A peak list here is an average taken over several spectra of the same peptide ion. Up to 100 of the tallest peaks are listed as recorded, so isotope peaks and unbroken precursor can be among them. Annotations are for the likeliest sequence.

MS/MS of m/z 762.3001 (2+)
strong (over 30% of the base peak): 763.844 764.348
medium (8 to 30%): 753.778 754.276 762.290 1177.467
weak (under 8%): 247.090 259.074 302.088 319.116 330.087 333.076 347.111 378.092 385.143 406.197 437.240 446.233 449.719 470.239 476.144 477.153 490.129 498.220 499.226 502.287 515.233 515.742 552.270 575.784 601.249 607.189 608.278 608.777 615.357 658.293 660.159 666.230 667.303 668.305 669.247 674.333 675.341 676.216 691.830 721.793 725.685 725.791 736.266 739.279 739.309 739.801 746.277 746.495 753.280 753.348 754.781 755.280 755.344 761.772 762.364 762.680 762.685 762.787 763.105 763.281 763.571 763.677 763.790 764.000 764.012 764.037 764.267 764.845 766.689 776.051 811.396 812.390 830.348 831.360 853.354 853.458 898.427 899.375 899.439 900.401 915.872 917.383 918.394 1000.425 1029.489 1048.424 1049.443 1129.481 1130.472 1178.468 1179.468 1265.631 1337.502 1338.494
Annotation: y3 (437.240); y4 (552.270); y5 (667.303); y6 (830.348); y7 (917.383); y8 (1048.424); y9 (1177.467); y10 (1337.502); y10^2 (669.247); b2 (347.111); b3 (476.144); b4 (607.189); y7-H2O (899.375); b5-H2O (676.216); a2 (319.116); p-H2O^2 (753.280); p-NH3^2 (753.778); p^2 (762.290); b3 M+1 (477.153); p-NH3^2 M+1 (754.276); p-NH3^2 M+2 (754.781); p-NH3^2 M+3 (755.280); y6 M+1 (831.360); y7 M+1 (918.394); y8 M+1 (1049.443); y9 M+1 (1178.468); y9 M+2 (1179.468); y10 M+1 (1338.494)
Likeliest peptide: WC[+57.0215]EMSYDDYVR
Probability correct: 0.99
Formula: C66H90N16O22S2 | Theoretical neutral mass: 1522.5857 Da | Explained intensity: 31%

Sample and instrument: This one is from Zea mays. Fragmentation type: CID.